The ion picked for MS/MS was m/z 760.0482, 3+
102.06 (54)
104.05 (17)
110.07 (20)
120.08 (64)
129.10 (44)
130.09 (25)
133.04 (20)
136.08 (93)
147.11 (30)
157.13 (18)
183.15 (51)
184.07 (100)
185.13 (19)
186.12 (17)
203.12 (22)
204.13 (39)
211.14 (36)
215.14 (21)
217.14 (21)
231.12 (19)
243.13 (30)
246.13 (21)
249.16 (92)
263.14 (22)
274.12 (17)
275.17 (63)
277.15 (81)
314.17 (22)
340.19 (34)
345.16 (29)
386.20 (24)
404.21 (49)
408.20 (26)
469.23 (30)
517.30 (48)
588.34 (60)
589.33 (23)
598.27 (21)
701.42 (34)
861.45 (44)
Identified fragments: none made
Shortlist: no peptide assigned
Measured neutral mass: 2277.123 Da

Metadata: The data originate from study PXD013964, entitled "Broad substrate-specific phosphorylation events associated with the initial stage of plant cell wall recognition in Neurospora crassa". Species: Neurospora crassa. Conditions of this sample: strain: FGSC 2489; genotype: wild type; medium: Vogel's salts, pre-grown on 2% sucrose; treatment: D-galacturonic acid + L-rhamnose; dose: 1 mM each; time: 2 minute. Proteins were subjected to digestion with trypsin. Data were collected on Q Exactive.